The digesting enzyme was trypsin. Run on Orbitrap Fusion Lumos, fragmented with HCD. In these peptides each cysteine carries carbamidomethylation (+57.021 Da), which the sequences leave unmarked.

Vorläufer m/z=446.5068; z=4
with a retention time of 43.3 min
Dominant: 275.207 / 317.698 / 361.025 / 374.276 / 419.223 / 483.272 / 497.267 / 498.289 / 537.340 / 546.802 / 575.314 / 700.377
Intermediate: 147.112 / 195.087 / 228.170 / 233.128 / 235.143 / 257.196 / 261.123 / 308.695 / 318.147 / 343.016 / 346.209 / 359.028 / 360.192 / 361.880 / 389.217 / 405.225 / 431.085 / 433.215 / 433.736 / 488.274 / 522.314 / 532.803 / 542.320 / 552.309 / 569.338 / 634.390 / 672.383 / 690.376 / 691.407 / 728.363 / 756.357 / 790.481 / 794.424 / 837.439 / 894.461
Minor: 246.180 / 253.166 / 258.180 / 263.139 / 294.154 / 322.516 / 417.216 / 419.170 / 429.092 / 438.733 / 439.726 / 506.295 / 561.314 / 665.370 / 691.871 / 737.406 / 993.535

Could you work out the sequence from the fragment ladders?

Precursor m/z 446.5068 at 4+ works out to 1781.998 Da neutral mass.

y ladder as read from the C-terminus, with water plus a proton (19.018) as the base:
y1 147.112: +128.094 = K
y2 275.207: +128.095 = K
y3 374.276: +99.069 = V
y4 537.340: +163.064 = Y
y5 634.390: +97.050 = P
y6 691.407: +57.017 = G
y7 790.481: +99.074 = V
From: last y ion; to: whole peptide (MH+); difference: 992.52 = a gap, left open

Stepping through the b ions from the N-terminus, beginning from a proton (1.007):
b? 569.338: +568.331 = a gap, left open
b? 700.377: +131.039 = M
b? 837.439: +137.062 = H
b? 894.461: +57.022 = G
b? 993.535: +99.074 = V

From these steps alone: <gap 568.331>MHGVVGPYVKK.

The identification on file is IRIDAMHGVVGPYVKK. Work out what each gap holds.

568.331: IRIDA, 568.333 by calculation
Calculated mass 1781.997 Da; observed 1781.998 Da.

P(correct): 0.99
Interpreted peaks:
- 497.267: b9²⁺
- 575.314: b11²⁺
- 700.377: b6
- 537.340: y4
- 419.223: b7²⁺
- 275.207: y2
- 374.276: y3
- 317.698: y5²⁺
- 546.802: b10²⁺
- 569.338: b5
- 691.407: y6
- 634.390: y5
- 147.112: y1
- 228.170: internal VK
- 672.383: a6
- 346.209: y6²⁺
- 790.481: y7
- 261.123: internal PY
- 233.128: internal PY-CO
- 257.196: y2-H2O
- 894.461: b8
- 318.147: internal GPY
- 542.320: y10²⁺
- 837.439: b7
- 360.192: internal PYV
- 552.309: b5-NH3
- 195.087: internal HG
- 361.880: y10³⁺
- 235.143: internal YV-CO
- 294.154: internal HGV
- 258.180: y2-NH3
- 691.871: y13-H2O²⁺
- 438.733: b8-H2O²⁺
- 253.166: b2-NH3
- 263.139: internal YV
- 993.535: b9